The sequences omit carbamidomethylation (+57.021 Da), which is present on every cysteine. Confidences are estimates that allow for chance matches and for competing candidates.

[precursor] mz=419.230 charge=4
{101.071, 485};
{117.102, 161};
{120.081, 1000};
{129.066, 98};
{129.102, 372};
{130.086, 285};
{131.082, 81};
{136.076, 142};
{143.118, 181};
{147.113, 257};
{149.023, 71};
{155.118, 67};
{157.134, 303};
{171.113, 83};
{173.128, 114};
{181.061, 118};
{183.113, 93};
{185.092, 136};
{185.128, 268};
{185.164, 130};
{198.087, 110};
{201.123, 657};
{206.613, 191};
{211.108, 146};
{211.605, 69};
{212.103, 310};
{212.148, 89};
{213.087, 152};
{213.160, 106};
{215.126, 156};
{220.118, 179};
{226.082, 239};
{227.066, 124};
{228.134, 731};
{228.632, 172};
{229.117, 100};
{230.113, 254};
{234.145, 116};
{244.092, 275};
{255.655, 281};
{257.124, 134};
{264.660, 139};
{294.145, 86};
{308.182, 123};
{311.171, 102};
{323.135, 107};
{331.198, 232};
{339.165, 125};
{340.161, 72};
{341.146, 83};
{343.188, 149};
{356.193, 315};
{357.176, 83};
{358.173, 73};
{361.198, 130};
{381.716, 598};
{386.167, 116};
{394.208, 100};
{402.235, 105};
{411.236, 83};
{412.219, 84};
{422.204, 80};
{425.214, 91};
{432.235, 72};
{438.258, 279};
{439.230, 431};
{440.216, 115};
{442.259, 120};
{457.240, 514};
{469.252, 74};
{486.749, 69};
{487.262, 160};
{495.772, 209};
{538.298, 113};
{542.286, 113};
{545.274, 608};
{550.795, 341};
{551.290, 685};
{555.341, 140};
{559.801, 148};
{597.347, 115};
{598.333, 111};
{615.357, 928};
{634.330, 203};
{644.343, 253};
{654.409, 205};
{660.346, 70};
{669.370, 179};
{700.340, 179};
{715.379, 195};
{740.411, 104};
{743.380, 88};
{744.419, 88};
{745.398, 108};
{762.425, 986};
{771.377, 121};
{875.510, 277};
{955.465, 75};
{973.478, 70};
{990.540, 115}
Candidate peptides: {"VQQTVQDLFGRAPSK": "99%"}
Organism: Homo sapiens
Measured neutral mass: 1672.891 Da
Residues the ladder does not order: V1-Q2, G10-R11
Assignments: 120.081 (imm. F), 762.425 (y7+), 615.357 (y6+), 228.134 (b2+), 551.290 (y10-NH3++), 201.123 (internal-TV), 381.716 (y7++), 457.240 (b4+), 101.071 (imm. Q), 439.230 (b4-H2O+), 129.102 (y1-H2O+), 550.795 (y10-H2O++), 356.193 (b3+), 212.103 (internal-QT-H2O), 130.086 (y1-NH3+), 438.258 (y8++), 875.510 (y8+), 244.092 (internal-QD), 147.113 (y1+), 230.113 (internal-QT), 331.198 (y3+), 495.772 (y9++), 715.379 (y13-NH3++), 487.262 (y9-NH3++), 559.801 (y10++), 211.108 (b2-NH3+), 185.092 (internal-PS), 257.124 (internal-QQ), 361.198 (internal-FGR), 339.165 (b3-NH3+), 308.182 (y6++), 234.145 (y2+), 990.540 (y9+), 597.347 (y6-H2O+), 440.216 (b4-NH3+), 173.128 (internal-TV-CO), 538.298 (b5-H2O+), 598.333 (y6-NH3+), 745.398 (y7-NH3+), 402.235 (y4+), 229.117 (internal-DL), 183.113 (internal-TV-H2O), 744.419 (y7-H2O+), 357.176 (internal-QDL), 358.173 (internal-QQT), 340.161 (internal-QQT-H2O), 432.235 (internal-FGRA)

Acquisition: The sample material stems from Homo sapiens. The sample: strain: HEK293; material: cells; extract: total proteome; method: SILAC labelling; fraction: 03. Peptides were produced with trypsin as the protease. Fragmentation by HCD.